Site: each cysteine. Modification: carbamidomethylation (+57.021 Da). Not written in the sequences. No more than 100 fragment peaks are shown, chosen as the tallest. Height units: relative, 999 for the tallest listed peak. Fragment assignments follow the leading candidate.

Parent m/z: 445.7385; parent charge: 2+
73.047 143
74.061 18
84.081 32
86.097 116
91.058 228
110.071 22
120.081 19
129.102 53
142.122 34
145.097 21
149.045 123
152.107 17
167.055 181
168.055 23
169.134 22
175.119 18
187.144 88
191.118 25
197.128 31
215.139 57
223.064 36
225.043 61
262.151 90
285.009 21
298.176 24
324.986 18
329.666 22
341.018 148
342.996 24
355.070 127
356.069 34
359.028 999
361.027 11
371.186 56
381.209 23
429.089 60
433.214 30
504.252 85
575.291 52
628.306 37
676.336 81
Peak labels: {"175.119": "y1 +R", "433.214": "y4 +NSG", "504.252": "y5 +A", "575.291": "y6 +A", "676.336": "y7 +T", "215.139": "b2 +LT", "329.666": "y7-H2O 2+", "197.128": "b2-H2O", "298.176": "b3-H2O", "187.144": "a2", "74.061": "immonium T", "86.097": "immonium L/I"}
Assignment: LTTAANSGR [high, 99%]
Molecular formula: C35H63N13O14
Calculated mass: 889.4617 Da
Mass error: +0.8 ppm
Matched intensity: 19%
Cleavages seen: 5 of 8
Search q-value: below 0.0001
From protein: Uncharacterized protein (100680151, A0A7M7GKQ9)
Taxon: Nasonia vitripennis
Order taken from the database: L1-T2, N6-G8

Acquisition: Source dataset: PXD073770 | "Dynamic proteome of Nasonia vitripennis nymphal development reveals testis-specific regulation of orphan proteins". Species: Nasonia vitripennis. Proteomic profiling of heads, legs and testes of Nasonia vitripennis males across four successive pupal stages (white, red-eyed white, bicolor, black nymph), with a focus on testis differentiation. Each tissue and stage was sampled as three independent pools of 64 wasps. Enzyme used for proteolysis: trypsin. Instrument for these spectra: Q Exactive HF.